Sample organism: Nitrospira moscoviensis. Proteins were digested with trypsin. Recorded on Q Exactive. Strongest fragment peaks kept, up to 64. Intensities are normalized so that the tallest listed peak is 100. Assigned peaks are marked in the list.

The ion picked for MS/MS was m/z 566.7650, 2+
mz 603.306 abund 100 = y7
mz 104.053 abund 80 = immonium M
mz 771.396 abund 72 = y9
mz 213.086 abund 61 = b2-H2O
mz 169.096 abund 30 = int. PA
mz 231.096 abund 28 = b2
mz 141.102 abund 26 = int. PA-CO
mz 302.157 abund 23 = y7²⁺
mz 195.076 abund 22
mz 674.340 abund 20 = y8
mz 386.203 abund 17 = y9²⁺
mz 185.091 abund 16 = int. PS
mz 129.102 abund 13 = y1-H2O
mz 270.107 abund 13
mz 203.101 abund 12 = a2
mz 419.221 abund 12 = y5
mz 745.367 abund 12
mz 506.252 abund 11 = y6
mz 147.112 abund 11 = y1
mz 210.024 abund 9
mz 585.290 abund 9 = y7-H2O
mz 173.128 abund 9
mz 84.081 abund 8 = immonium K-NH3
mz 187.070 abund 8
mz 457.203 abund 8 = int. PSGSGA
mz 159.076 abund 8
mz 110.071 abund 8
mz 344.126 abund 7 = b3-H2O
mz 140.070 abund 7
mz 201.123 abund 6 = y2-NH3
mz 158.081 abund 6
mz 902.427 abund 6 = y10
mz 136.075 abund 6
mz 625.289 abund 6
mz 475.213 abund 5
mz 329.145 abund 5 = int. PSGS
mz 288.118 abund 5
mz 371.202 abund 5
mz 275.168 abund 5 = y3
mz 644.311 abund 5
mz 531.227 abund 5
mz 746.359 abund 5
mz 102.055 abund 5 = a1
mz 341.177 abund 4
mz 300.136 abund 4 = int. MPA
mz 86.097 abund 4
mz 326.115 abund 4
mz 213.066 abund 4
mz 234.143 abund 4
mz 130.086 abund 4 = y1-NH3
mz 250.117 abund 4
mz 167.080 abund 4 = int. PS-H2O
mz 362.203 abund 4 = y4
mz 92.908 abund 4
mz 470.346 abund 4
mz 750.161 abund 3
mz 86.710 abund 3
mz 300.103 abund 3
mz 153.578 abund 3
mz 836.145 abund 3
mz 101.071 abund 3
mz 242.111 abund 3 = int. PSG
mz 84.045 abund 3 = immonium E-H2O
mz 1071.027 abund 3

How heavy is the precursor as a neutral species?
The calculation (m/z − 1.00728) × 2 returns 1131.515 Da.

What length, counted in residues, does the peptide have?
It has 12 residues.

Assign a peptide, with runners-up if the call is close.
{"ETMPAPSGSGAK": "99%"}